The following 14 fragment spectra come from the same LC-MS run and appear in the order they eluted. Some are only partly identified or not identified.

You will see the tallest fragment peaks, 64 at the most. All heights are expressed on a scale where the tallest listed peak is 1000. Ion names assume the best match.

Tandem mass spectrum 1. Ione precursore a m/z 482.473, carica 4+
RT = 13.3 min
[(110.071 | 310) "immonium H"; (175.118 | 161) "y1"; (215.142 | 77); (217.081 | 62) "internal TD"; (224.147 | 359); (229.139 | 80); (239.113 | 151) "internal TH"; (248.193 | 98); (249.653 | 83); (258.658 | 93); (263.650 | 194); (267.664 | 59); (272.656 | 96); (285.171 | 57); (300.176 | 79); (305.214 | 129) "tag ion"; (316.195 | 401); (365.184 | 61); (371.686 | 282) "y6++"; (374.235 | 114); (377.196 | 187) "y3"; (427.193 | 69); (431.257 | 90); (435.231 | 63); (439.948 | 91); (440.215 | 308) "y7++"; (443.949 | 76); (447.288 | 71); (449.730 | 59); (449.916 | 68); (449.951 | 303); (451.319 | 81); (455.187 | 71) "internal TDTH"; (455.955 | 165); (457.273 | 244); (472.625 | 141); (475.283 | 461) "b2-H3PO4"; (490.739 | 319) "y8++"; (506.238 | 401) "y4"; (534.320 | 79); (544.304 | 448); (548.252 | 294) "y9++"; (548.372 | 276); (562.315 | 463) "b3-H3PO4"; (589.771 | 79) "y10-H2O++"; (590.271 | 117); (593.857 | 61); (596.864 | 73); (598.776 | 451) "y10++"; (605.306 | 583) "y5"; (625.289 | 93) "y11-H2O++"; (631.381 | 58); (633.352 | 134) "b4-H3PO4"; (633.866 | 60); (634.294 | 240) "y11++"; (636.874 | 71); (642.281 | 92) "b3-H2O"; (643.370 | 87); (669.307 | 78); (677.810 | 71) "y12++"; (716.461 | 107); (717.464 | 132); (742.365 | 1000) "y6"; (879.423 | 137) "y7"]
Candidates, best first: {"(tmtpro)-S(ph)TSATDTHHVEMAR": "highly likely", "(tmtpro)-ST(ph)SATDTHHVEMAR": "less likely"}
The peaks do not settle the modification site.
Matched intensity: 56%
Protein: Branched-chain alpha-ketoacid dehydrogenase kinase (BCKDK, O14874)
Measured neutral mass: 1925.863 Da

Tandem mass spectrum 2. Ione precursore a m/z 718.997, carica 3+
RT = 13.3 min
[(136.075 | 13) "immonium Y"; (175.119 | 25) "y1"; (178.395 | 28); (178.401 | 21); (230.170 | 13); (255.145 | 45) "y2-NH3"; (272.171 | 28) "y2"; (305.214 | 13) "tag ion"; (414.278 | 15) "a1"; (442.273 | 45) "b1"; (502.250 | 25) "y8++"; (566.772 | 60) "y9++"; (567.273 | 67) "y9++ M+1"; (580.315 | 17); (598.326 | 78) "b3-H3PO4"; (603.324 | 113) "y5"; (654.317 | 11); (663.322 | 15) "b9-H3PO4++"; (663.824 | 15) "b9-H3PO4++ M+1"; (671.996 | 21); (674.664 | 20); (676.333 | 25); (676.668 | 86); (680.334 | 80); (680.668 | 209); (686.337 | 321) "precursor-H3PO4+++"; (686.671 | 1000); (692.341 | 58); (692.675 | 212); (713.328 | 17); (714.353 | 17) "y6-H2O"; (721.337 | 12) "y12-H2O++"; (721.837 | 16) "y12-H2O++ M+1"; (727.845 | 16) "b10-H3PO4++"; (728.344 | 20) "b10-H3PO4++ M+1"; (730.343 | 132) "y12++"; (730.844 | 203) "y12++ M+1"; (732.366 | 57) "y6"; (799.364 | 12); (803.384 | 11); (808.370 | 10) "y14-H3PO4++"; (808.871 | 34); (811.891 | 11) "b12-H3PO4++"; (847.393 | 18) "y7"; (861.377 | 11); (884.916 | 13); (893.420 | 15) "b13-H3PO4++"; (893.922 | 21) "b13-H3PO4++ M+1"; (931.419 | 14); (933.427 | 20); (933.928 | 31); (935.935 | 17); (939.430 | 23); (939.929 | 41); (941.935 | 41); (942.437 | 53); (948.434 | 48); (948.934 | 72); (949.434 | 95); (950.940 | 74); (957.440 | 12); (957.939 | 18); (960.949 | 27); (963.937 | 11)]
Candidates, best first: {"(tmtpro)-HSS(ph)PTEERDEPAYPR": "highly likely", "(tmtpro)-HS(ph)SPTEERDEPAYPR": "less likely"}
The peaks do not settle the modification site.
Matched intensity: 36%
Protein: Mitogen-activated protein kinase kinase kinase 4 (MAP3K4, Q9Y6R4)
Measured neutral mass: 2153.969 Da

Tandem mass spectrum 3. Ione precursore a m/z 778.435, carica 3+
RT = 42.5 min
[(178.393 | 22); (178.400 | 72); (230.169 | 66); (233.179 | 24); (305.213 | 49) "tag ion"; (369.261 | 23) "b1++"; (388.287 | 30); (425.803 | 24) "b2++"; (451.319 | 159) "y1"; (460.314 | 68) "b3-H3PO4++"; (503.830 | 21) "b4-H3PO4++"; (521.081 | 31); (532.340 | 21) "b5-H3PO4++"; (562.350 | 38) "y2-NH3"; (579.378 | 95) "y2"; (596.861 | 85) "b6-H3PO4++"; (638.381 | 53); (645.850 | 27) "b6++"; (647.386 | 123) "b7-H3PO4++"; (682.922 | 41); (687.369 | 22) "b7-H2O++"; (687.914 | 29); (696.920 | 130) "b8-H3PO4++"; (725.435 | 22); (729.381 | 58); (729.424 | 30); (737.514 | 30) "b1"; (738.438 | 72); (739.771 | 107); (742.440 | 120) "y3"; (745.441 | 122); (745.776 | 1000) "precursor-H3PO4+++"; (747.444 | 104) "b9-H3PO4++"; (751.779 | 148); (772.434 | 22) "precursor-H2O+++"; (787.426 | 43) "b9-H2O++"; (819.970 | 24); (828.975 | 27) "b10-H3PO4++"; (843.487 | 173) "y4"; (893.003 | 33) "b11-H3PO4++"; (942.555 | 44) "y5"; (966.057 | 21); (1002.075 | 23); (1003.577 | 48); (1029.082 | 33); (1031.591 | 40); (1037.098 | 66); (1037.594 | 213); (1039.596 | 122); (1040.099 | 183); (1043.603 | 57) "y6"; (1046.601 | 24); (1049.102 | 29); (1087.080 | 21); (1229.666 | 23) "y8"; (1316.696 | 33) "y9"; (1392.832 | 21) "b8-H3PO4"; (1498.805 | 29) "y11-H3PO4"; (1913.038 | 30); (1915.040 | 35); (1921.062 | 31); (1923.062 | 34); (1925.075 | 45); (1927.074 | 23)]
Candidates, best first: {"(tmtpro)-K(tmtpro)LS(ph)SGETVTYQK(tmtpro)": "almost certain"}
Matched intensity: 57%
Protein: Ubiquitin carboxyl-terminal hydrolase 45 (USP45, Q70EL2)
Measured neutral mass: 2332.283 Da

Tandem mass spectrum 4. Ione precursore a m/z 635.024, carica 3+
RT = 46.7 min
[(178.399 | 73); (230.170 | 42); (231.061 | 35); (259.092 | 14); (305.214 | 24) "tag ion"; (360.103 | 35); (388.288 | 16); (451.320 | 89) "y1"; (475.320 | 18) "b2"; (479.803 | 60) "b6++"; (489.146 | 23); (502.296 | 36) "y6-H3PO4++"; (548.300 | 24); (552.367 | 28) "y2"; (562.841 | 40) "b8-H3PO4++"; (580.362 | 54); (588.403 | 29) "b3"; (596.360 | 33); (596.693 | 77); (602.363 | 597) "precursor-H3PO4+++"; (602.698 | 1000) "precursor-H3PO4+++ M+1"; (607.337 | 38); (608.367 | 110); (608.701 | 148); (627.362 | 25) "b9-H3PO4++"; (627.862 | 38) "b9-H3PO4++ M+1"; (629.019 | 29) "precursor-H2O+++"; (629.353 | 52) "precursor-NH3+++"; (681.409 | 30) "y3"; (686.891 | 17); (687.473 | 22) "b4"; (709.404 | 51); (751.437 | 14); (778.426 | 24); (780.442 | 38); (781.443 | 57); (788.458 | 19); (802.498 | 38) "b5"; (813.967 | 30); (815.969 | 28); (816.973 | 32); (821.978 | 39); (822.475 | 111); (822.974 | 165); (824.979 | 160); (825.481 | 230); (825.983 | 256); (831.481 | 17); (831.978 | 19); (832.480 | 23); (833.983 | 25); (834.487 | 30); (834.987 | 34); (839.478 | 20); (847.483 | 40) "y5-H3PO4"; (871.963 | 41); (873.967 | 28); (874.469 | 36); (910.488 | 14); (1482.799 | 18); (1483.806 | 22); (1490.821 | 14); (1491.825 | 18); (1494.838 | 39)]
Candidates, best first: {"(tmtpro)-GLLVDRPS(ph)ETK(tmtpro)": "almost certain"}
Matched intensity: 48%
Protein: Apoptotic chromatin condensation inducer in the nucleus (ACIN1, Q9UKV3)
Measured neutral mass: 1902.050 Da

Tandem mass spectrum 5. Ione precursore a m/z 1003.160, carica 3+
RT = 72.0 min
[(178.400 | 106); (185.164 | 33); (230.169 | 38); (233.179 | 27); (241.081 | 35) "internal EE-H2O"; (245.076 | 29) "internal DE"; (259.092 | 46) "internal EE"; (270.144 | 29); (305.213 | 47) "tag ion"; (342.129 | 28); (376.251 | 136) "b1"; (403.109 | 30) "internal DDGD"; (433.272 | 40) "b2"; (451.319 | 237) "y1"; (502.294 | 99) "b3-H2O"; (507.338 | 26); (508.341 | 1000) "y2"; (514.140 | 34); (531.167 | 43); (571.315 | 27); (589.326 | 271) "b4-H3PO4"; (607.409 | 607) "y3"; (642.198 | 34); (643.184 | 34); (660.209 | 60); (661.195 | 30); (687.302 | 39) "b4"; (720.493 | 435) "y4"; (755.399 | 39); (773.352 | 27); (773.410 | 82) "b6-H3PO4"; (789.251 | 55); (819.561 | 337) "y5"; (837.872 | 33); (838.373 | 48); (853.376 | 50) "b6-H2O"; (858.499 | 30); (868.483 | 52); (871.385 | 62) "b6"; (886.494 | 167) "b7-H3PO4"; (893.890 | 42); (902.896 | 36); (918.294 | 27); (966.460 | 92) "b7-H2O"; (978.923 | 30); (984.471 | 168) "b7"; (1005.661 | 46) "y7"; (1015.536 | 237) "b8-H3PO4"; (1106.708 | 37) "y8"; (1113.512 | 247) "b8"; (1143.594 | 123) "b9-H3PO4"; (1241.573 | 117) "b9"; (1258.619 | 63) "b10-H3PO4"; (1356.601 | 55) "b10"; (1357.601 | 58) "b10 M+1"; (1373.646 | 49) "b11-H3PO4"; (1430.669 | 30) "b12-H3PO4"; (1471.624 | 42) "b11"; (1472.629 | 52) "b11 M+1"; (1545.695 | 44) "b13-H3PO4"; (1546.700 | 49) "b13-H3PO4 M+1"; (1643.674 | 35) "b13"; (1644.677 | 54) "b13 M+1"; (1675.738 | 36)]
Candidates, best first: {"(tmtpro)-AGSS(ph)PSLEQDDGDEETSVVIVGK(tmtpro)": "about even", "(tmtpro)-AGS(ph)SPSLEQDDGDEETSVVIVGK(tmtpro)": "about even"}
The peaks do not settle the modification site.
Protein: Serine/threonine-protein kinase/endoribonuclease IRE1 (ERN1, O75460)
Measured neutral mass: 3006.458 Da

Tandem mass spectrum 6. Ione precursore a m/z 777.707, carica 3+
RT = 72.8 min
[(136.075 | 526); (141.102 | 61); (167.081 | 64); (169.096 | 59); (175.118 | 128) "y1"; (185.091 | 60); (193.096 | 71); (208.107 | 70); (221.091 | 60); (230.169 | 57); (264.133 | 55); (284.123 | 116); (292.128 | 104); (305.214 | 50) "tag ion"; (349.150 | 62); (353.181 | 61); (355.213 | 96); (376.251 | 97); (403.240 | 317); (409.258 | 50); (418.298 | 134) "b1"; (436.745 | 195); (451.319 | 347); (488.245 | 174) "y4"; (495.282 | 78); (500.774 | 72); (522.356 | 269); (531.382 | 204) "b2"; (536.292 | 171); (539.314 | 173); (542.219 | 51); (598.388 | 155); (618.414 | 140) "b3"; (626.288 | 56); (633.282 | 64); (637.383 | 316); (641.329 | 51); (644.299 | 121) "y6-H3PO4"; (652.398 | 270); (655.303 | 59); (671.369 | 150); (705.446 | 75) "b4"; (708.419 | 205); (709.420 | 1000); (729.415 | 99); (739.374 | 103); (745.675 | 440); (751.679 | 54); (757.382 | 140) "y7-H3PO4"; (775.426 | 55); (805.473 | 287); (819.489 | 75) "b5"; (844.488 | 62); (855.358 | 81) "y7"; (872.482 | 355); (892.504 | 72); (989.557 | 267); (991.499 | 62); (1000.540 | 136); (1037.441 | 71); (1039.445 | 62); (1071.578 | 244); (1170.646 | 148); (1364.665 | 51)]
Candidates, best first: {"(tmtpro)-LLSSNEDDANILSS(ph)PTDR": "more likely than not", "(tmtpro)-LLSSNEDDANILS(ph)SPTDR": "less likely"}
The peaks do not settle the modification site.
Protein: Mediator of RNA polymerase II transcription subunit 24 (MED24, O75448)
Measured neutral mass: 2330.099 Da

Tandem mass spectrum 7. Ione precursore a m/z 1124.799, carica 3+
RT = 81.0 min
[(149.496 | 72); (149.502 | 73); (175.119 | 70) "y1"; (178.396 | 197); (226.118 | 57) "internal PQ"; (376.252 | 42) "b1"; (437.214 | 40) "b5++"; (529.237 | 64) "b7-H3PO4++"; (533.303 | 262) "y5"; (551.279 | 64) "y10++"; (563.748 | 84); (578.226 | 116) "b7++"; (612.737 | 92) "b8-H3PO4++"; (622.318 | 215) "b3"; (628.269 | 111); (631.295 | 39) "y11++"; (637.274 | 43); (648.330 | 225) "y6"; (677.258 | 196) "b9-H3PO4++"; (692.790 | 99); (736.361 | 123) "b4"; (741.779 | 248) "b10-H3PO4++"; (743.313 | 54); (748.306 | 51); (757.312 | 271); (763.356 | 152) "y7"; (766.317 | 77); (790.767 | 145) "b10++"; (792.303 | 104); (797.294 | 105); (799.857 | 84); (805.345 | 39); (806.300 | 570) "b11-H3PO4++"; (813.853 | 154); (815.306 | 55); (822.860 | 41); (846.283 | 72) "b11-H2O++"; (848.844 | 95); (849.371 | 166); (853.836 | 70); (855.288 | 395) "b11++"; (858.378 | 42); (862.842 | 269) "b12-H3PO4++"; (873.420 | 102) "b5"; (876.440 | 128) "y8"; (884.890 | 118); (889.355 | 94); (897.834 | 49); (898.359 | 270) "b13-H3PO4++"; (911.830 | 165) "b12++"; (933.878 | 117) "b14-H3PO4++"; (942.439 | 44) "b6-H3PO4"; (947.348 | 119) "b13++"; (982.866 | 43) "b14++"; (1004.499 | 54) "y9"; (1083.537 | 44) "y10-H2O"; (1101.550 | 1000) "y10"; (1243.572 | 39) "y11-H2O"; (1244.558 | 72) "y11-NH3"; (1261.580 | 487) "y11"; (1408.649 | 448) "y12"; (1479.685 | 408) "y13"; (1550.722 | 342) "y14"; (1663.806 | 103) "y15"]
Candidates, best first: {"(tmtpro)-AMDNHS(ph)DS(ph)EEELAAFC(cam)PQLDDSTVAR": "almost certain"}
Matched intensity: 76%
Protein: Reticulophagy regulator 3 (RETREG3, Q86VR2)
Measured neutral mass: 3371.375 Da

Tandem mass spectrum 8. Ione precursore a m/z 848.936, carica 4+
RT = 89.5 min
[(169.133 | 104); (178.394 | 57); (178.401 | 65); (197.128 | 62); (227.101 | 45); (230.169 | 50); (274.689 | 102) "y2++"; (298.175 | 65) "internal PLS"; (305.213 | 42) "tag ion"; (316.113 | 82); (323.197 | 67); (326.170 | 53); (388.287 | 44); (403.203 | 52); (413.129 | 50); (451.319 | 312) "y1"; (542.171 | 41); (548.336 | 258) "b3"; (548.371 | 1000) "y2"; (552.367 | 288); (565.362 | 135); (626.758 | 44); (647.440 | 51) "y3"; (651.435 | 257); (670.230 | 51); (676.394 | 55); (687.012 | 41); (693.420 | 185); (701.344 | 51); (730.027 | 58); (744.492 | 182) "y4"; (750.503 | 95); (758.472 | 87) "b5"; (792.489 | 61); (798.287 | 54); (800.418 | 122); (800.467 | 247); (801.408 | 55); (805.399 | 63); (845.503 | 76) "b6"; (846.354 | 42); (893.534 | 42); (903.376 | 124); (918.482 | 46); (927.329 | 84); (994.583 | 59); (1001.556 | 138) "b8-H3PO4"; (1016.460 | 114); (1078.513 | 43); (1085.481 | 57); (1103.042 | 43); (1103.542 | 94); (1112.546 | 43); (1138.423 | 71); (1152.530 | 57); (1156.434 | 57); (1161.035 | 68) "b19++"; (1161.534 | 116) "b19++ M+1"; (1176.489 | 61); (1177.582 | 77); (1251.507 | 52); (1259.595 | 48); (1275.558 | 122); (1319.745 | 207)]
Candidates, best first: {"(tmtpro)-GSVPLSSS(ph)PPATHFPDETEITNPVPK(tmtpro)": "about even", "(tmtpro)-GSVPLSS(ph)SPPATHFPDETEITNPVPK(tmtpro)": "less likely"}
The peaks do not settle the modification site.
Measured neutral mass: 3391.715 Da

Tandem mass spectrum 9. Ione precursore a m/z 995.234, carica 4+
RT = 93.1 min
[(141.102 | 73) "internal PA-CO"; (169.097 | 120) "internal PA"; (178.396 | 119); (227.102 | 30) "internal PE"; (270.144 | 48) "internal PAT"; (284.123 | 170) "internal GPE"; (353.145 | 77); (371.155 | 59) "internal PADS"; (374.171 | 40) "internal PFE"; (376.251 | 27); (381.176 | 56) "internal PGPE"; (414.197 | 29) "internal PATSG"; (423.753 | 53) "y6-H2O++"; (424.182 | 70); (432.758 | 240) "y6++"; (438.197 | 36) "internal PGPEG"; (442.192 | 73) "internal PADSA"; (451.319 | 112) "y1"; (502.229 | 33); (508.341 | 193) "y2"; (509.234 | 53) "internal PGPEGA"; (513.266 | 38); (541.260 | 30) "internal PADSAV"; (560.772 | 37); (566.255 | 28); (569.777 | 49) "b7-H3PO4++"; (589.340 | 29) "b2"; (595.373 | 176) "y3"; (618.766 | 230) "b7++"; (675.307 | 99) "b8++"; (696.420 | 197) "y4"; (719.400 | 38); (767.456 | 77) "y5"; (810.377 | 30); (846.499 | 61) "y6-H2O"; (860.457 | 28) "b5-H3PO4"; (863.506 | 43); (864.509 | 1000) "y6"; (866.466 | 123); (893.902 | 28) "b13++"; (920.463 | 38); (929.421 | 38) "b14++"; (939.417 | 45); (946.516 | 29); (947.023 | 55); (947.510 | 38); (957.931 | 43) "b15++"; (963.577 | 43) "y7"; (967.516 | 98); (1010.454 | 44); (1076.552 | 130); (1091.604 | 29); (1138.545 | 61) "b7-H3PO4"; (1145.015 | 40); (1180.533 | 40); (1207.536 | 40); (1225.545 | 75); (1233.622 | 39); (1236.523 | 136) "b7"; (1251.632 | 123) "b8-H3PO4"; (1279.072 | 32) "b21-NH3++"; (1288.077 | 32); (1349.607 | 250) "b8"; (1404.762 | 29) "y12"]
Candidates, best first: {"(tmtpro)-FHTS(ph)TYDLPGPEGAGPFEASQPADSAVPATSGK(tmtpro)": "about even", "(tmtpro)-FHTST(ph)YDLPGPEGAGPFEASQPADSAVPATSGK(tmtpro)": "less likely", "(tmtpro)-FHT(ph)STYDLPGPEGAGPFEASQPADSAVPATSGK(tmtpro)": "less likely"}
The peaks do not settle the modification site.
Protein: Microtubule-associated protein 1A (MAP1A, P78559)
Measured neutral mass: 3976.907 Da

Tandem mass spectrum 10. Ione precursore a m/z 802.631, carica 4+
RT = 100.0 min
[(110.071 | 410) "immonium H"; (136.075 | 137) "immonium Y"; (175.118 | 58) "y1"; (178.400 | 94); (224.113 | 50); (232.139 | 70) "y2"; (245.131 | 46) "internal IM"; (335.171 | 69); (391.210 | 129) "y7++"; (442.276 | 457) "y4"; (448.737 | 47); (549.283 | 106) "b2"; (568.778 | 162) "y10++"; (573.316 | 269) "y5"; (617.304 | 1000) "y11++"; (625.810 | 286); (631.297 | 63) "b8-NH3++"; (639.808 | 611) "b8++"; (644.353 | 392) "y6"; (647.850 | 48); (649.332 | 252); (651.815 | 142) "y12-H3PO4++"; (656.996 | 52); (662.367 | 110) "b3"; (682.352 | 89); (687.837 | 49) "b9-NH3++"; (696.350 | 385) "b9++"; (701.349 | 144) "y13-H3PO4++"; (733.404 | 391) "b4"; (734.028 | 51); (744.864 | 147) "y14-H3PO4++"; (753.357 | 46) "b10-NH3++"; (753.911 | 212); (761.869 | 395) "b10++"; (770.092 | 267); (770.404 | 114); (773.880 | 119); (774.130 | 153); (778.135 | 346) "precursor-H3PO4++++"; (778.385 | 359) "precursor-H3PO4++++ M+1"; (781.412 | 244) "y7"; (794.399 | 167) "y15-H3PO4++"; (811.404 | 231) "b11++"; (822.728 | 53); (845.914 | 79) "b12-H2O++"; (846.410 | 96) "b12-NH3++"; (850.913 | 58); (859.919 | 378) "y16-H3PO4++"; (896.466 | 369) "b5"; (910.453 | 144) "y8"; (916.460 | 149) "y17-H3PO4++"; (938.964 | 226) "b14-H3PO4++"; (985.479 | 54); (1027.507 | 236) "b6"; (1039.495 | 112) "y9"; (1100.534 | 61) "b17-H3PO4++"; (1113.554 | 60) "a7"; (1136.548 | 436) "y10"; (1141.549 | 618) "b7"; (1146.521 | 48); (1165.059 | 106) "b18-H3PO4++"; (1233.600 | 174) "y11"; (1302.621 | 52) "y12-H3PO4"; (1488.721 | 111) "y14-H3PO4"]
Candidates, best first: {"(tmtpro)-EDLAYMNHIMVSVS(ph)PPEEHAMPIGR": "almost certain"}
Matched intensity: 83%
Protein: Transcription factor ETV6 (ETV6, P41212)
Measured neutral mass: 3206.495 Da

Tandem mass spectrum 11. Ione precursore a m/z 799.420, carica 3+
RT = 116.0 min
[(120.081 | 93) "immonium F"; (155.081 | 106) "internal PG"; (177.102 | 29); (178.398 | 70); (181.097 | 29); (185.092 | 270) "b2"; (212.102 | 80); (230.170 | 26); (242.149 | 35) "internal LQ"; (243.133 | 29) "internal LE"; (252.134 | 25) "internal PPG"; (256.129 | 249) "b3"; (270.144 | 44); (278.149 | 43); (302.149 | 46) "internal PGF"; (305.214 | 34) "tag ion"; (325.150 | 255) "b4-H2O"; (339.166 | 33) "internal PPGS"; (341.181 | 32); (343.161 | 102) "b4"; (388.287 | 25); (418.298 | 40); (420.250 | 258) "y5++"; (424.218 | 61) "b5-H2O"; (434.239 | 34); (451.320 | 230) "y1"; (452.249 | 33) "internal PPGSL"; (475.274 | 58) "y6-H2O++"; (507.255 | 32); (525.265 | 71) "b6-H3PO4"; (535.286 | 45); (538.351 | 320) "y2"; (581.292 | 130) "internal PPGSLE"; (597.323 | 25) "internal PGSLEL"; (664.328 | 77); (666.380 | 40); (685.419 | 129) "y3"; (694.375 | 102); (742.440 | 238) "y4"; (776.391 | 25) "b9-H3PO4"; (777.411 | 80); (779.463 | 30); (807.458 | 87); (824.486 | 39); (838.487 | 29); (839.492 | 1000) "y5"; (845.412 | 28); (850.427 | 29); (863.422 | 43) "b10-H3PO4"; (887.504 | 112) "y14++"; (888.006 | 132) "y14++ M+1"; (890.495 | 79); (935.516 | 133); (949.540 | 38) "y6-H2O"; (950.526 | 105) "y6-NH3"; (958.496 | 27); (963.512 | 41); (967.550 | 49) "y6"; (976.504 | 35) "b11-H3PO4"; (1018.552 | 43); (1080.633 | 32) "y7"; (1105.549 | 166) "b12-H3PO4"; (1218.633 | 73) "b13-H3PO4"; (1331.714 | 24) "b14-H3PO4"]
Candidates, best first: {"(ac)-AAASVT(ph)PPGSLELLQPGFSK(tmtpro)": "highly likely", "(ac)-AAAS(ph)VTPPGSLELLQPGFSK(tmtpro)": "less likely"}
The peaks do not settle the modification site.
Matched intensity: 77%
Protein: TNF receptor-associated factor 2 (TRAF2, Q12933)
Measured neutral mass: 2395.238 Da

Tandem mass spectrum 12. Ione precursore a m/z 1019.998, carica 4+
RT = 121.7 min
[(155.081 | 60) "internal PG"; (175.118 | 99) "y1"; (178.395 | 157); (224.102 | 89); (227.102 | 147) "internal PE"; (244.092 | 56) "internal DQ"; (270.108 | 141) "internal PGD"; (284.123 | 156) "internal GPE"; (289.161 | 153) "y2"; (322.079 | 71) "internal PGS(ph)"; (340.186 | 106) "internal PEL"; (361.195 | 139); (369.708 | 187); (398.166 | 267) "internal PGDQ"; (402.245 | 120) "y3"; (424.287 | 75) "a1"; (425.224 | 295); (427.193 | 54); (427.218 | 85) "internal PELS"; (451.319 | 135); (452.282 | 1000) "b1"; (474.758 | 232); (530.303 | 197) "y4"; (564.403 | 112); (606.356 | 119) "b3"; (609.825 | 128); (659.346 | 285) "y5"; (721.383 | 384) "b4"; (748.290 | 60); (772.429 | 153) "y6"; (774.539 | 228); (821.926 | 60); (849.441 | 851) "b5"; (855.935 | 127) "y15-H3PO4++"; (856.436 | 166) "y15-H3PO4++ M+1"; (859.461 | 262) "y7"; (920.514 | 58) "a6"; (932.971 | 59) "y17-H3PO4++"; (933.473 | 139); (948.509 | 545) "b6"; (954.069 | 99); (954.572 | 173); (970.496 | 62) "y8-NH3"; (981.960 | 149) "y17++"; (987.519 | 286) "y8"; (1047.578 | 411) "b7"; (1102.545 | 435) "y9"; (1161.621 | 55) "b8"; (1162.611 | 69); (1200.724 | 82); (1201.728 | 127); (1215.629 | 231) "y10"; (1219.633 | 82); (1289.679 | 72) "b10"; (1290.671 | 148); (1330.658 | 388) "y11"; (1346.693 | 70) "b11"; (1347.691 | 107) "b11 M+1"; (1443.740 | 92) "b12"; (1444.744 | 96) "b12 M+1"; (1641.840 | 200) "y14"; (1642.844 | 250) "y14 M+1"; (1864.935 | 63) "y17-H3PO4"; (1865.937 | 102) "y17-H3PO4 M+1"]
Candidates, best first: {"(tmtpro)-FPGDQVVNGAGPELSTGPSPGS(ph)PTLDIDQSIEQLNR": "almost certain"}
Matched intensity: 76%
Protein: Tensin-3 (TNS3, Q68CZ2)
Measured neutral mass: 4075.963 Da

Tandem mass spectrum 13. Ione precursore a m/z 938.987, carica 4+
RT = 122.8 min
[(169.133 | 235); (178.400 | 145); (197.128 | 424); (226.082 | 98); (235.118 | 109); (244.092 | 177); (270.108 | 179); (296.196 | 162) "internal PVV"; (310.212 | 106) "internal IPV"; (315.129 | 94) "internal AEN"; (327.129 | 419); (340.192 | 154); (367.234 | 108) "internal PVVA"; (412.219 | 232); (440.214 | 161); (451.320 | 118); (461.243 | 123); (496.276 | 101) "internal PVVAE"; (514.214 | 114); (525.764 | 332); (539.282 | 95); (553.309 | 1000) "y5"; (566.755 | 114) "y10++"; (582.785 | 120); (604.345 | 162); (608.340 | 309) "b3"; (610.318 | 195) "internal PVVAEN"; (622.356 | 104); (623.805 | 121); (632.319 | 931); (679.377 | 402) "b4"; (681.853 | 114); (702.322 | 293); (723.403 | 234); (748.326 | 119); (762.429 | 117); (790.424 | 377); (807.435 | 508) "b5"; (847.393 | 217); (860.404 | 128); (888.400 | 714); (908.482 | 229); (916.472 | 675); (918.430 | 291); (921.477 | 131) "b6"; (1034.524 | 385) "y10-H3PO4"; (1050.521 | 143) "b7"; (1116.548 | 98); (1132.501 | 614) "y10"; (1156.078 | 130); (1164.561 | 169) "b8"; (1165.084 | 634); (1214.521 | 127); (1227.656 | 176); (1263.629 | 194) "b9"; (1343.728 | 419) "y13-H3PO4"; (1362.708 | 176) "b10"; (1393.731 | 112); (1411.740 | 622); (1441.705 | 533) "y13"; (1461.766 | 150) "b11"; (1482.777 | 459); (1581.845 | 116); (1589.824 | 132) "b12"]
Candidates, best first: {"(tmtpro)-ATMAQNENVVVQPVVAENIPVIPLSDS(ph)PPPSR": "more likely than not", "(tmtpro)-ATMAQNENVVVQPVVAENIPVIPLS(ph)DSPPPSR": "less likely"}
The peaks do not settle the modification site.
Protein: NK-tumor recognition protein (NKTR, P30414)
Measured neutral mass: 3751.919 Da

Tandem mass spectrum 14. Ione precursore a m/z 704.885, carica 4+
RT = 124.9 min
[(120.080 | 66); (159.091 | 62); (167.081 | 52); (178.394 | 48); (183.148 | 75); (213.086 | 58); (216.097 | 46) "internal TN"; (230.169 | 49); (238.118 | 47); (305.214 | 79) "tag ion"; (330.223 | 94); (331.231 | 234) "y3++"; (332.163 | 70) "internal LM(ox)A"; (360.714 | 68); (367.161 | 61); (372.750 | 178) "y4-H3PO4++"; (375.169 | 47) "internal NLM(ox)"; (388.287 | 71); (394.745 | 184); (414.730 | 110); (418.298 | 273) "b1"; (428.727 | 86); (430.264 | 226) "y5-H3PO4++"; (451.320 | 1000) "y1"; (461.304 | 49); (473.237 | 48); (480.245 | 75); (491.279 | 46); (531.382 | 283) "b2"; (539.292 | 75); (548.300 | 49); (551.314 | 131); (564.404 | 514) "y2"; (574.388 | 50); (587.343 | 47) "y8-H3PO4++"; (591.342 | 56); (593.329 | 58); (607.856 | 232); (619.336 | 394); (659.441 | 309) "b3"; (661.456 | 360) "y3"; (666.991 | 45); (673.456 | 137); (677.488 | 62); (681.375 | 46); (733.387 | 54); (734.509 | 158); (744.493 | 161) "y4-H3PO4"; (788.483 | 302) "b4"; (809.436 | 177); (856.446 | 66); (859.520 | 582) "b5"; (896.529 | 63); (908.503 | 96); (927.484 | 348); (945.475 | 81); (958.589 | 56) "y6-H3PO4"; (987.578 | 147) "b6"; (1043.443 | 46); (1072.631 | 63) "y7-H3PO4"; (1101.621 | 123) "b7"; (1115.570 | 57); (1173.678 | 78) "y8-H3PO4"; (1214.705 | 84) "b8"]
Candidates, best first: {"(tmtpro)-ILQEAQNLM(ox)ALTNVDT(ph)PLK(tmtpro)": "almost certain"}
Matched intensity: 58%
Protein: Cell division cycle 5-like protein (CDC5L, Q99459)
Measured neutral mass: 2815.511 Da

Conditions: The biological material was derived from Homo sapiens. The study examines the dependency of acute leukemia cells on noncanonical PI3Kγ signaling, including PAK1 as a substrate, and the effects of the PI3Kγ inhibitor eganelisib. These runs are two injections of one TMTpro-18plex multiplexed phosphopeptide-enriched sample, so the conditions are mixed within each run. Sample conditions: extract: phosphopeptide enrichment (Fe-NTA). The digest was prepared with trypsin. How were the spectra acquired? On Orbitrap Fusion Lumos, using HCD.